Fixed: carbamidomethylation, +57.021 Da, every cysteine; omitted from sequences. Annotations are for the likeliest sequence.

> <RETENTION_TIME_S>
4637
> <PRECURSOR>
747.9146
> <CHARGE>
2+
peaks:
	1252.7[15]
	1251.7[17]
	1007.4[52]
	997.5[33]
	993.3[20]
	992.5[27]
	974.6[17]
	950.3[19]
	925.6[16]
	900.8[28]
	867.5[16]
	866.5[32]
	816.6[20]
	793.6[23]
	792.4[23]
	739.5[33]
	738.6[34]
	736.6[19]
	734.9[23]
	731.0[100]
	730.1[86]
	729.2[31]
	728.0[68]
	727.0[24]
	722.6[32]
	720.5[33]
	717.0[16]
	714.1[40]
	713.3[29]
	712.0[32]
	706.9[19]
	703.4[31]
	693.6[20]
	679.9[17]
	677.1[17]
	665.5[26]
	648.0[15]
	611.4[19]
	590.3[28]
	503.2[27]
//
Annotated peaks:
738.6  precursor-H2O++
997.5  y8
866.5  y7
703.4  y6
590.3  y5
503.2  y4
992.5  b9
792.4  b7
993.3  b9 isotope
867.5  y7 isotope
Top candidate: IATVLMYLSNIEK (very likely)
Backbone bonds with an ion: 5 of 12
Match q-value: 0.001

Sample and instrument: The peptides result from digestion with trypsin. The technique used to fragment the peptides was CID. Expect fragment mass errors of up to 0.5 m/z.